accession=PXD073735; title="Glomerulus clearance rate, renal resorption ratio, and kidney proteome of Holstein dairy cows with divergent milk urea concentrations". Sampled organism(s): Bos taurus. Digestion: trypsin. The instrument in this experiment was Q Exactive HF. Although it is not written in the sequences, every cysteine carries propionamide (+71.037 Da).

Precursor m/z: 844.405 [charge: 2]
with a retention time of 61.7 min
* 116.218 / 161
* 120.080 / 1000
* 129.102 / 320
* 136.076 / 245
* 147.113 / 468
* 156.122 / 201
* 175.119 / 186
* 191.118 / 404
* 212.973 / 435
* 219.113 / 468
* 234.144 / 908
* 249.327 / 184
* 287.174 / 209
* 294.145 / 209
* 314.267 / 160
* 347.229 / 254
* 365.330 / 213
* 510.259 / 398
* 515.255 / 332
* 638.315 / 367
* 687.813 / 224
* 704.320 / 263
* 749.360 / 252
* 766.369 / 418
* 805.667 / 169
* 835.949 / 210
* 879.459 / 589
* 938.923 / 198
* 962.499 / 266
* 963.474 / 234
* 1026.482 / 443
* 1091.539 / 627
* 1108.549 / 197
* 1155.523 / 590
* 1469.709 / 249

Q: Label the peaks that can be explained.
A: imm(F) at 120.080, y1-18 at 129.102, y1 at 147.113, a2 at 191.118, b2 at 219.113, y2 at 234.144, y3 at 347.229, y4 at 510.259, b6-18 at 515.255, y5 at 638.315, y6-17 at 749.360, y6 at 766.369, y7 at 879.459, y8-64 at 962.499, y8 at 1026.482, y9-64 at 1091.539, y9 at 1155.523, y13 at 1469.709

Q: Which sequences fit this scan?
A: FAGGSLEM[Oxidation]LQQM[Dioxidation]ISK
Conf.: probable, 90%
Competing matches: -

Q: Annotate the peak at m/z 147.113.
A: mz=147.113; ion=y1; description=the last residue (K), charge 1+

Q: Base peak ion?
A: At m/z 120.080 the ion is imm(F), which denotes the immonium ion of phenylalanine.

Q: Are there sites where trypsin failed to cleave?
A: None.

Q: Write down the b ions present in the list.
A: b2.